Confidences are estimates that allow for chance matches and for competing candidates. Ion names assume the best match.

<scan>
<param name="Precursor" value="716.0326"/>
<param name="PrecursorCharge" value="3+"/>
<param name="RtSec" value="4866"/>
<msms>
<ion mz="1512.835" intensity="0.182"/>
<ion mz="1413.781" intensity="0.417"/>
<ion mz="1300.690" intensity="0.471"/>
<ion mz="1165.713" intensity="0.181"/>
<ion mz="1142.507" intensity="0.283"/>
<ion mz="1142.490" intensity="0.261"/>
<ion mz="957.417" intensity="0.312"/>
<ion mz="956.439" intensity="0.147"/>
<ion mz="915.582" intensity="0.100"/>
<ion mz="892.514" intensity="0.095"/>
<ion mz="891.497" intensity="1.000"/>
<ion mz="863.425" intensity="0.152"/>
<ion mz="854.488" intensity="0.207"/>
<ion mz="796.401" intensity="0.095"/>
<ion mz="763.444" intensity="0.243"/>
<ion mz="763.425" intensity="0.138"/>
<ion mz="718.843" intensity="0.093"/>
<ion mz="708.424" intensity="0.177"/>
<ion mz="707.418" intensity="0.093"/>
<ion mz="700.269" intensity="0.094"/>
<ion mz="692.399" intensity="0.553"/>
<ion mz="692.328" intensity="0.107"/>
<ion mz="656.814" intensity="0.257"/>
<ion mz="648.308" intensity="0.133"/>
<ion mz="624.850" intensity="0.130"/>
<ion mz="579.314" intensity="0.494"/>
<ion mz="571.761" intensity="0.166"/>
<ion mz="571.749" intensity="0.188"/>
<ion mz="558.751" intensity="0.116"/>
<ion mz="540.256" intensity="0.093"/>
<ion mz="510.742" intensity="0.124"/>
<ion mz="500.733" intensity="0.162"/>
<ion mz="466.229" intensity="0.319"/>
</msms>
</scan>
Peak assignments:
466.229  y4
579.314  y5
692.399  y6
763.444  y7
891.497  y9
957.417  b9
1142.507  b12
571.749  b12(2+)
656.814  b14(2+)
692.328  b15(2+)
718.843  b16-H2O(2+)
Best match: SAFGWHEAAAGGIGAAILN[Deamidated]GFK (45%); alternatively SAFGWHEAAAGGLGAAILN[Deamidated]GFK (45%)

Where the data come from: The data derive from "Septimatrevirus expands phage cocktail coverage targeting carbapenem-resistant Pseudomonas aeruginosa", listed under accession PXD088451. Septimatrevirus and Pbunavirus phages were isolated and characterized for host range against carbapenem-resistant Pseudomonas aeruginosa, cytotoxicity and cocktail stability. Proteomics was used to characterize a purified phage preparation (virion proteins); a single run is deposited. The proteins had been digested by trypsin. Data acquired on timsTOF HT.